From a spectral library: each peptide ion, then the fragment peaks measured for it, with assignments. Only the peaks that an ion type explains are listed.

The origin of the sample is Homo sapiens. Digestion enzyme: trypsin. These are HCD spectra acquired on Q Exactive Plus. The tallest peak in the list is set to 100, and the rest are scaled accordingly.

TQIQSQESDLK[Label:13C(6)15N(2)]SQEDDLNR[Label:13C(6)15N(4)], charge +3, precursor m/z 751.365
185.127 / 7 y1
198.087 / 2 QS-18 internal
202.119 / 7 a2
212.103 / 6 b2-18
213.086 / 2 b2-17
214.155 / 3 QI-28 internal
216.098 / 10 QS internal
230.114 / 100 b2
242.150 / 10 QI internal
299.172 / 3 y2
327.129 / 4 SQE-18 internal
343.198 / 11 b3
345.139 / 4 SQE internal
412.255 / 14 y3
471.260 / 2 b4
527.282 / 12 y4
561.779 / 6 y9^2
618.321 / 9 y10^2
642.309 / 9 y5
675.839 / 3 y11^2
719.350 / 7 y12^2
771.349 / 11 y6
774.868 / 3 y13-18^2
783.873 / 9 y13^2
838.895 / 3 y14-18^2
839.393 / 10 y14-17^2
847.903 / 5 y14^2
891.418 / 37 y15^2
899.408 / 10 y7
946.442 / 11 y16-18^2
946.937 / 29 y16-17^2
955.448 / 14 y16^2
969.422 / 2 y8-17
986.442 / 47 y8
1002.992 / 3 y17-18^2
1003.483 / 5 y17-17^2
1011.990 / 30 y17^2
1067.515 / 3 y18-17^2
1122.550 / 18 y9
1235.635 / 12 y10
1350.672 / 6 y11
1437.693 / 10 y12
1566.732 / 7 y13
1781.835 / 5 y15
Confidence in the match: 99%

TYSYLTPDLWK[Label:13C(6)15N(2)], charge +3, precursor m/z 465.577
155.128 / 21 y1
159.092 / 25 imm. W
201.124 / 40 DL-28 internal
223.108 / 94 YS-28 internal
229.118 / 6 DL internal
233.093 / 3 YS-18 internal
237.124 / 100 a2
251.102 / 12 YS internal
265.118 / 7 b2
326.172 / 3 PDL internal
333.689 / 5 y5^2
341.208 / 11 y2
375.206 / 6 y6-18^2
431.751 / 14 y7-18^2
454.291 / 7 y3
513.279 / 9 y8-18^2
522.292 / 7 y8^2
556.799 / 8 y9-18^2
569.317 / 8 y4
666.373 / 6 y5
862.494 / 39 y7-18
1025.562 / 8 y8-18
1112.592 / 7 y9-18
Confidence in the match: 99%